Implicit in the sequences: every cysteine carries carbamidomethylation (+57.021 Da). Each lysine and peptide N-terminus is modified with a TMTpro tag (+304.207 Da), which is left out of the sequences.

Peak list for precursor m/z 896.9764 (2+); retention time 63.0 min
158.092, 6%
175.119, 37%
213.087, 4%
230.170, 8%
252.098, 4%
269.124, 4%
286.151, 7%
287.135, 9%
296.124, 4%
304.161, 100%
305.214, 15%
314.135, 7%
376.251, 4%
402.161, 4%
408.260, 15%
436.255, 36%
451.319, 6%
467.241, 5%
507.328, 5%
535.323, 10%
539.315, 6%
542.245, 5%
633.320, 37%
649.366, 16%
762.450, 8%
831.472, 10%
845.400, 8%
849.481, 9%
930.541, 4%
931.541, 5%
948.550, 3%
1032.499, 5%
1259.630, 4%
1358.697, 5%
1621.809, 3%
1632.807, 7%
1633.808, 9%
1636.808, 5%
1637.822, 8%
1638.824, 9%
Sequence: MVNLSVPDTIDER 99%
PTMs: only the fixed ones | Monoisotopic mass: 1791.9361 Da | Precursor mass error: +1.2 ppm | Intensity explained: 79% | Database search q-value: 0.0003 | Precursor neutral mass: 1791.938 Da | Residues the ladder does not order: P7-D8, T9-D11
Ions assigned:
175.119 → y1
304.161 → y2
633.320 → y5
845.400 → y7
436.255 → b1
535.323 → b2
649.366 → b3
762.450 → b4
849.481 → b5
948.550 → b6
158.092 → y1-NH3
286.151 → y2-H2O
287.135 → y2-NH3
402.161 → y3-NH3
831.472 → b5-H2O
930.541 → b6-H2O
408.260 → a1
507.328 → a2
213.087 → internal-PD
296.124 → internal-PDT-H2O
314.135 → internal-PDT
542.245 → internal-PDTID
305.214 → tag ion

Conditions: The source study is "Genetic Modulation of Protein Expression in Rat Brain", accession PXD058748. Species sampled: Rattus norvegicus. The sample: material: whole brain. The proteins were cleaved with trypsin. Instrument: Orbitrap Fusion; fragmentation: HCD.